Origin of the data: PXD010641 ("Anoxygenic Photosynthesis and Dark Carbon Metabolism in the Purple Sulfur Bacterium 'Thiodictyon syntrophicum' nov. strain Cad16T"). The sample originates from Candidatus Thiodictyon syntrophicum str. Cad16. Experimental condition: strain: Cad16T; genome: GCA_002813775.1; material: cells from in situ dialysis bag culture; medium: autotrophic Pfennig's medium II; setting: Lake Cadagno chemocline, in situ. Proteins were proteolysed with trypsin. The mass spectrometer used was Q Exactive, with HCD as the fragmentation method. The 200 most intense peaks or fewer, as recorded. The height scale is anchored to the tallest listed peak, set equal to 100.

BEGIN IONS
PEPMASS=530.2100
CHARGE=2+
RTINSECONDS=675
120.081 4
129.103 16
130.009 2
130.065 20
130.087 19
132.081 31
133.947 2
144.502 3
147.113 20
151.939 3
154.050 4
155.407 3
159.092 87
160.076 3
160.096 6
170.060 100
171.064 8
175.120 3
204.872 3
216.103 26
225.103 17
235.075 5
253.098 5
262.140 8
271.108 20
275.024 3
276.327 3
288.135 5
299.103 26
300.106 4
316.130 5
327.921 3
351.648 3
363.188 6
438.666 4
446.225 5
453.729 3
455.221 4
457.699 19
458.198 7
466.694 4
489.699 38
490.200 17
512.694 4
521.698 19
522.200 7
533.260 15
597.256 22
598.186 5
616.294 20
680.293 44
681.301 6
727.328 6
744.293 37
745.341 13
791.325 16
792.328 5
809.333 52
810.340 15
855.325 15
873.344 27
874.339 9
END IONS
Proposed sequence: WEM[Oxidation]SM[Oxidation]TDK, almost certain, 99%
Mods: oxidation on M3 and oxidation on M5; Precursor mass error: +0.5 ppm; Backbone bonds with an ion: 5 of 7; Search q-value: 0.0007; Organism: Candidatus Thiodictyon
Peak annotations:
129.103 y(1)-H2O
130.087 y(1)-NH3
147.113 y(1)
159.092 W immonium
160.096 W immonium 13C
262.140 y(2)
288.135 a(2)
316.130 b(2)
363.188 y(3)
446.225 y(4)-CH4SO
521.698 precursor-NH3^2
522.200 precursor-NH3^2 13C
533.260 y(5)-CH4SO
597.256 y(5)
680.293 y(6)-CH4SO
681.301 y(6)-CH4SO 13C
744.293 y(6)
809.333 y(7)-CH4SO
810.340 y(7)-CH4SO 13C
855.325 y(7)-H2O